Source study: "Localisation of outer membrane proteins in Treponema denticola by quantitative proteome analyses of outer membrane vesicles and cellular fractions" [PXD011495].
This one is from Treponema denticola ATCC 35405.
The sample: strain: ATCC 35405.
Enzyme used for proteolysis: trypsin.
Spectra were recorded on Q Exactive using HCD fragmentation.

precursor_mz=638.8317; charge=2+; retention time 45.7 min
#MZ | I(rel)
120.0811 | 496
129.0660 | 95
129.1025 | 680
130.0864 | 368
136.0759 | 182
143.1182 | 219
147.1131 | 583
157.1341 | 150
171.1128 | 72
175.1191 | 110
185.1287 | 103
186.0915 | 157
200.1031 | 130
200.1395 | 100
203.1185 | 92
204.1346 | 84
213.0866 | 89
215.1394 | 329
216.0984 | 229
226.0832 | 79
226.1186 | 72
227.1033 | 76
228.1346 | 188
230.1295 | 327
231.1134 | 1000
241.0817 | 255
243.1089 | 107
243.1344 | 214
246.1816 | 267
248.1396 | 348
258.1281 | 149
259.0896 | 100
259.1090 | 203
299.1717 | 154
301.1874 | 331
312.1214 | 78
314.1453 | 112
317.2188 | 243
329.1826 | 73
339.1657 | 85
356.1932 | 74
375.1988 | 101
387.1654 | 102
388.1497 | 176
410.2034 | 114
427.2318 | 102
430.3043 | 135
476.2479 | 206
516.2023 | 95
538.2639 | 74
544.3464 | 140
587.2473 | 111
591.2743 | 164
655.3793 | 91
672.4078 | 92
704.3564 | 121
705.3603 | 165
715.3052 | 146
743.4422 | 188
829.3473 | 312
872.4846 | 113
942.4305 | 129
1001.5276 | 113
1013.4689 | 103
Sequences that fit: {"QFEEAQNLAVK": "confident, 99%"}
Mods: none
Molecular formula: C56H89N15O19
Error: +2.3 ppm
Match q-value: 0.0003
Protein: Membrane protein, putative (TDE_2706, Q73J70)
Residues: 402-412
Observed mass: 1275.649 Da
Residues whose order the peaks leave open: Q1-F2
Marked peaks: 147.1131 y1 | 246.1816 y2 | 317.2188 y3 | 430.3043 y4 | 544.3464 y5 | 672.4078 y6 | 743.4422 y7 | 872.4846 y8 | 1001.5276 y9 | 129.1025 y1-H2O | 130.0864 y1-NH3 | 655.3793 y6-NH3 | 259.1090 b2-NH3 | 387.1654 b3-H2O | 388.1497 b3-NH3 | 587.2473 b5-H2O | 715.3052 b6-H2O | 829.3473 b7-H2O | 942.4305 b8-H2O | 1013.4689 b9-H2O | 248.1396 a2 | 299.1717 internal NLA | 314.1453 internal AQN | 356.1932 internal QNL | 427.2318 internal AQNL | 120.0811 F immonium